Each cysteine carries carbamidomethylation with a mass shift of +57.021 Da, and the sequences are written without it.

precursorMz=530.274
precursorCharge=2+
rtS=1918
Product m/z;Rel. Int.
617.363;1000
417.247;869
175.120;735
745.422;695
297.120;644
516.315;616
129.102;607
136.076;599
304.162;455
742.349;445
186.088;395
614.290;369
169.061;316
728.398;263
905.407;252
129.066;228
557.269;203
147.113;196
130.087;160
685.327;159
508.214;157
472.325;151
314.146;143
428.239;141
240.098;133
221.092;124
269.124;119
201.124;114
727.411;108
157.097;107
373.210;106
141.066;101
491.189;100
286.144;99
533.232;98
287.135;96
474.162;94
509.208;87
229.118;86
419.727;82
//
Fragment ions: 169.06 is b2-18; 175.12 is y1; 186.09 is int GQ; 201.12 is int TV; 287.14 is a3; 297.12 is b3-18; 304.16 is y2; 314.15 is int GQQ; 417.25 is y3; 428.24 is y7-18^2+; 516.32 is y4; 617.36 is y5; 727.41 is y6-18; 728.40 is y6-17; 745.42 is y6
Match: EGQQTVIER (near certain)
Mods: none | Molecular formula: C43H74N14O17 | Monoisotopic mass: 1058.5356 Da | Intensity explained: 58% | Bonds covered: 6 of 8 | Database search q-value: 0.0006 | Order taken from the database: E1-Q3

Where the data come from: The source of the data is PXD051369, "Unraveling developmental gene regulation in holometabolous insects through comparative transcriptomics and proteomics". The sample was prepared from Bombyx mori. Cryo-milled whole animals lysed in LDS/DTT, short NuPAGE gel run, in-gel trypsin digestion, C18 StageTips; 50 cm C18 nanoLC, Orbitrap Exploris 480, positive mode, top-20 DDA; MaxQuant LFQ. Sample conditions: material: whole animal; time: pupa, day 3 post-pupation; stage: pupa. Proteins were proteolysed with trypsin. Instrument = Orbitrap Exploris 480; fragmentation = HCD.